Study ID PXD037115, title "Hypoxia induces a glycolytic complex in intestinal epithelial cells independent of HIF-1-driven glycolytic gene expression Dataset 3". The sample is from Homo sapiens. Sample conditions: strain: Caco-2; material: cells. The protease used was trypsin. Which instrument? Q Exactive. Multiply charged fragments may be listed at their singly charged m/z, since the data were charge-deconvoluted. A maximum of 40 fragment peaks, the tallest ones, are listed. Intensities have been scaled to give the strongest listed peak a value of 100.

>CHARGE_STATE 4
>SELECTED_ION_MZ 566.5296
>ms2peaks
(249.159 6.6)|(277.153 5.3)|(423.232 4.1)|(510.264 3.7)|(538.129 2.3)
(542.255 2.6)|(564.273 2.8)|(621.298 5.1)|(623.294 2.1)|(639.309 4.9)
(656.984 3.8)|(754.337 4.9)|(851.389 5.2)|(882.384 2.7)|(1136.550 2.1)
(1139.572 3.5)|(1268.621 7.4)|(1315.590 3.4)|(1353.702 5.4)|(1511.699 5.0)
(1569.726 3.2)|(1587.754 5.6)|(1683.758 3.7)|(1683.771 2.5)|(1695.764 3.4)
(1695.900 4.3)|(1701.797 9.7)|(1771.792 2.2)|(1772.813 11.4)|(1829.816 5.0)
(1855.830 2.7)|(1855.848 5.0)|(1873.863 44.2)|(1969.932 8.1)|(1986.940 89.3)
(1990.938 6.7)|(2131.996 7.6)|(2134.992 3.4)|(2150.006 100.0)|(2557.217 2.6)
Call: IYLTADNLVLNLQDESFTR plus a calcium ion in place of two protons (+37.947 Da), site not determined (prob. 0.90)
From protein: Prohibitin-2 (PHB2, Q99623)
Organism: Homo sapiens
Identified fragments:
* 423.232 = y3
* 510.264 = y4
* 639.309 = y5
* 754.337 = y6
* 882.384 = y7
* 1701.797 = y14
* 851.389 = y14^2
* 1772.813 = y15
* 1873.863 = y16
* 1986.940 = y17
* 2150.006 = y18
* 277.153 = b2
* 1268.621 = b11
* 621.298 = y5-H2O
* 1683.771 = y14-H2O
* 1855.848 = y16-H2O
* 2131.996 = y18-H2O
* 1136.550 = b10-H2O
* 1969.932 = b17-H2O
* 249.159 = a2